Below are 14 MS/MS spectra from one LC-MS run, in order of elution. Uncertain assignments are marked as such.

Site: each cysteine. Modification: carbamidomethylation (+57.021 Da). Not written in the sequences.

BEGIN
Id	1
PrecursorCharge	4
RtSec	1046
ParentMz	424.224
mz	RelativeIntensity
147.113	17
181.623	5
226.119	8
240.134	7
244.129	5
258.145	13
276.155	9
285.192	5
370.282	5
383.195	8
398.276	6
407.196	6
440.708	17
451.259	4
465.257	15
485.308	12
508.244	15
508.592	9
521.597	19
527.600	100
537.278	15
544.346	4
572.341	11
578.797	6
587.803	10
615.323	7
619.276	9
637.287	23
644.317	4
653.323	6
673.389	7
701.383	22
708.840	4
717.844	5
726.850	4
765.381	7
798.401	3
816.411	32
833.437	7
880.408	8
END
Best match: no confident match
Neutral mass: 1692.867 Da

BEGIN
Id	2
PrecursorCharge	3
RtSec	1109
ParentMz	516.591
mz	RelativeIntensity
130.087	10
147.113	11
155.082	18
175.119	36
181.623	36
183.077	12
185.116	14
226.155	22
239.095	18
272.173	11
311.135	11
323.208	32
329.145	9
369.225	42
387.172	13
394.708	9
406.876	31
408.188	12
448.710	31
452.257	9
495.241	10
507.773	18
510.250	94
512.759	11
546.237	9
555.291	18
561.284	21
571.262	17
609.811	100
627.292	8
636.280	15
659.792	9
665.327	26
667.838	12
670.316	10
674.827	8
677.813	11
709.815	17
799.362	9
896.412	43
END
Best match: not identified
Neutral mass: 1546.751 Da
Seems to contain ions of: QAEPPKPEDGEPPR, charge 3, m/z 516.26; its peaks: 175.119 is y(1)+; 272.173 is y(2)+; 329.145 is b(3)+; 369.225 is y(3)+; 555.291 is y(5)+; 670.316 is y(6)+; 799.362 is y(7)+; 896.412 is y(8)+

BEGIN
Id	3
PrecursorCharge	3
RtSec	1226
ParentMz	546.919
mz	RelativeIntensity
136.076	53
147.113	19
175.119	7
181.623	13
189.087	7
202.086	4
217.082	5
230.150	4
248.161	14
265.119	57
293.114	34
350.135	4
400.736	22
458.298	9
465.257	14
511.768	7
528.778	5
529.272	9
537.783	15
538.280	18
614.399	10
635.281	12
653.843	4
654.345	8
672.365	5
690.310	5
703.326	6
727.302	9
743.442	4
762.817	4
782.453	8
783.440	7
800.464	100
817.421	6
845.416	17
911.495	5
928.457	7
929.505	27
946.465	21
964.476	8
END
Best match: unknown
Neutral mass: 1637.735 Da

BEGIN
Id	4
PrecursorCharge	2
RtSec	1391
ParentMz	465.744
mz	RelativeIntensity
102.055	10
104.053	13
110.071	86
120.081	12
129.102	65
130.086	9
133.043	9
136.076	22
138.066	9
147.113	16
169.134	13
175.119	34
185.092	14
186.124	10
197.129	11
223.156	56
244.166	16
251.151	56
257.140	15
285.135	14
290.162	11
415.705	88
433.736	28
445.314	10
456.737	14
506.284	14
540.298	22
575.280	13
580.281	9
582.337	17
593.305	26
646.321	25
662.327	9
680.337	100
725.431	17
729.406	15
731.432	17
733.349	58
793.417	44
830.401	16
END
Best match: unassigned
Neutral mass: 929.473 Da

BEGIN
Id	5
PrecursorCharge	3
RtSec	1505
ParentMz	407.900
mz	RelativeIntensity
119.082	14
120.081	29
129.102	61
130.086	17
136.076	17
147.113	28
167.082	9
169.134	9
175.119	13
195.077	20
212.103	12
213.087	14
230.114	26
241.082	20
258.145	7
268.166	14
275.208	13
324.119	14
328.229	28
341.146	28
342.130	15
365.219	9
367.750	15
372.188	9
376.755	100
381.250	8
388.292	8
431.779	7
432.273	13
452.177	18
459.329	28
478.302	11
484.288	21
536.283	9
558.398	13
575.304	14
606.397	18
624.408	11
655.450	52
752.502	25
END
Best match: none found
Neutral mass: 1220.678 Da

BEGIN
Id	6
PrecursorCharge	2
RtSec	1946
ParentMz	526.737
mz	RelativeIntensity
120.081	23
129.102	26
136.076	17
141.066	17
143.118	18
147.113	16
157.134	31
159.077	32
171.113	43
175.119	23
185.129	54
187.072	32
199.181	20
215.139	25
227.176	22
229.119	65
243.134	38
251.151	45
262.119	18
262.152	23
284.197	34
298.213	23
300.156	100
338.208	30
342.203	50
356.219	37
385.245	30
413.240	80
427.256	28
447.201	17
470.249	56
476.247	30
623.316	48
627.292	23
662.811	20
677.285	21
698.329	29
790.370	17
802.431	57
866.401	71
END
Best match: GEGGEFSVDR [medium]
Neutral mass: 1051.459 Da
Marked peaks: 175.119 is y(1)+; 476.247 is y(4)+; 623.316 is y(5)+; 866.401 is y(8)+; 187.072 is b(2)+; 159.077 is a(2)+; 120.081 is imm(F)

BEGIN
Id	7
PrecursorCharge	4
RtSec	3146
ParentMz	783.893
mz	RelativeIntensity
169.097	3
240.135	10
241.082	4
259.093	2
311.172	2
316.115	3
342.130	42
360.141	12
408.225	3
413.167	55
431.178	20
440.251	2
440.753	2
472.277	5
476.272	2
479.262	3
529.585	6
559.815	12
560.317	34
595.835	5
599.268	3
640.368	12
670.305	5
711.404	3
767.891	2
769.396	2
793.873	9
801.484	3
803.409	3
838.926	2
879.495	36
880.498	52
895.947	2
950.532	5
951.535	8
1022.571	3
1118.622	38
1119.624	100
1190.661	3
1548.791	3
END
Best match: unknown
Neutral mass: 3131.543 Da

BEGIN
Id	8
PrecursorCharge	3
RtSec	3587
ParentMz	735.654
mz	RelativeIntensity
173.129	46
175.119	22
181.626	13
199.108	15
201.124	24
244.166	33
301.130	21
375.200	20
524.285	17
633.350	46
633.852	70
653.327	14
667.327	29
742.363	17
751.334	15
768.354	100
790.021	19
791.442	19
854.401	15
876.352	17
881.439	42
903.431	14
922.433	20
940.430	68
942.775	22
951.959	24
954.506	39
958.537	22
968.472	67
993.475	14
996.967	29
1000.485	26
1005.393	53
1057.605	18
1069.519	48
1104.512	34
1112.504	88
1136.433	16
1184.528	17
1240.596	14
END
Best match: no reliable match
Neutral mass: 2203.940 Da

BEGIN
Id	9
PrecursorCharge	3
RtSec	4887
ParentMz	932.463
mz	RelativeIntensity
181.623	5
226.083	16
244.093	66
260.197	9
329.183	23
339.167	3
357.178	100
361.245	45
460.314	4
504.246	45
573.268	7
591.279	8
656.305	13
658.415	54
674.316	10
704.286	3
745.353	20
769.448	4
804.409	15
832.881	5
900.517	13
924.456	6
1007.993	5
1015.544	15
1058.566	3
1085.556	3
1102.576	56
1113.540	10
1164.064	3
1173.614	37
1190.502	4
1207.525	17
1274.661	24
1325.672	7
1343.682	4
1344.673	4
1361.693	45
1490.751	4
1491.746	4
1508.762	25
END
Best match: unknown
Neutral mass: 2794.367 Da

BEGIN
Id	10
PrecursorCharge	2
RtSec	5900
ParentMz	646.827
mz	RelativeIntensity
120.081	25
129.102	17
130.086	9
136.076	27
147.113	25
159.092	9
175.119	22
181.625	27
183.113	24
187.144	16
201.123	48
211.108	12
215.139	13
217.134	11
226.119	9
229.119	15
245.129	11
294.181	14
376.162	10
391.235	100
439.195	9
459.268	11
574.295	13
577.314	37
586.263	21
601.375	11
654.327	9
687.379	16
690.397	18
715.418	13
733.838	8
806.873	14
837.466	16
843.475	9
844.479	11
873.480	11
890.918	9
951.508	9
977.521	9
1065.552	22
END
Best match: no confident match
Neutral mass: 1291.639 Da

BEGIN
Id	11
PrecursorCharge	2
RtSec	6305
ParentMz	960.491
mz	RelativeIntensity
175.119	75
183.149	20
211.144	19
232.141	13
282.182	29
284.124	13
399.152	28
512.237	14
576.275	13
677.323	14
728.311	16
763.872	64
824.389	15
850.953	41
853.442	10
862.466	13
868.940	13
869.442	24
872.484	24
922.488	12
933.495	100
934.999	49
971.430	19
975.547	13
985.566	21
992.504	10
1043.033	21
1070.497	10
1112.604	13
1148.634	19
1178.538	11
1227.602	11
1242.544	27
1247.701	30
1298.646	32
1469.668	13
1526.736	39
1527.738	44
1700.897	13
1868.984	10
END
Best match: unknown
Neutral mass: 1918.967 Da

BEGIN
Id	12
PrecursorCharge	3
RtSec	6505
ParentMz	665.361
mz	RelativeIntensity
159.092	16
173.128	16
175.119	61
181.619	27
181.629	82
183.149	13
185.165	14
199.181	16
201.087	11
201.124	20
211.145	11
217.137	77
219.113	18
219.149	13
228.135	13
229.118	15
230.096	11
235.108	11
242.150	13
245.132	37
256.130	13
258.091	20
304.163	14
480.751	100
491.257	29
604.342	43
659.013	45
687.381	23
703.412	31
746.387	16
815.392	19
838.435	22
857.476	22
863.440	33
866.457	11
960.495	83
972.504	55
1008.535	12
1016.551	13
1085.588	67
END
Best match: AFVQQLFSLPCVISQTR [high]
Modifications: only the fixed ones; Elemental formula: C90H144N24O25S; Theoretical neutral mass: 1993.0455 Da; Share of listed intensity explained: 37%; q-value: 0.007; Neutral mass: 1993.061 Da
Marked peaks: 175.119 is y(1)+; 491.257 is y(4)+; 604.342 is y(5)+; 703.412 is y(6)+; 863.440 is y(7)+; 960.495 is y(8)+; 480.751 is y(8)++; 219.113 is b(2)+; 687.381 is b(6)+; 1016.551 is b(9)-H2O+

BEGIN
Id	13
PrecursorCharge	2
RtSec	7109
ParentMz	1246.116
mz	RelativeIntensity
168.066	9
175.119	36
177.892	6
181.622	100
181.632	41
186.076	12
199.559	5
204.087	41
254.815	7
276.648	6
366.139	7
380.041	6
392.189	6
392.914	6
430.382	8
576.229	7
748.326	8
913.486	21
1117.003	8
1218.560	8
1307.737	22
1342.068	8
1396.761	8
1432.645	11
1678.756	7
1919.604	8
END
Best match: no reliable match
Neutral mass: 2490.217 Da

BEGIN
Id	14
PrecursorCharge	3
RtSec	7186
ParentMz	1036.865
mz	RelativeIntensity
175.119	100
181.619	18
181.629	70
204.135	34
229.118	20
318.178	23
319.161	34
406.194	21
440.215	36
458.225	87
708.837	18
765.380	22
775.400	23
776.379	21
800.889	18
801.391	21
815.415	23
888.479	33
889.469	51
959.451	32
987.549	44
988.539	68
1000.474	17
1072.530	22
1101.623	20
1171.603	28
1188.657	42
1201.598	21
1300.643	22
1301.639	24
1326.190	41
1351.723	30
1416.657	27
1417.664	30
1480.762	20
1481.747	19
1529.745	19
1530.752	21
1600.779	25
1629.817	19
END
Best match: no peptide assigned
Neutral mass: 3107.573 Da
Seems to contain ions of: VGETAPPNAYTVTDLVEYSIVIEQLSNGK, charge 3, m/z 1036.53; its peaks: 204.135 is y(2)+; 318.178 is y(3)+; 458.225 is b(5)+; 888.479 is y(8)+; 987.549 is y(9)+; 1000.474 is b(10)+; 1301.639 is b(13)+; 1416.657 is b(14)+; 1529.745 is b(15)+

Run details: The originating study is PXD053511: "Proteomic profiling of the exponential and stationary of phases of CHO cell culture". Species of origin: Cricetulus griseus. Cells treated briefly with cycloheximide, pelleted, RIPA lysis with sonication, semi-automated SP3 tryptic digestion; nano-LC C18 (50 cm PepMap) 140 min gradient, Orbitrap Eclipse positive-mode DDA with HCD, Orbitrap MS2. Sample conditions: strain: CHO-K1GS (non-antibody producing); material: cell pellet; medium: CD FortiCHO with 4 mM L-glutamine; treatment: cycloheximide before harvest; dose: 100 µg/ml for 5 min; time: 96 h (exponential phase). Protease: trypsin. MS2 spectra: HCD, acquired on Orbitrap Eclipse.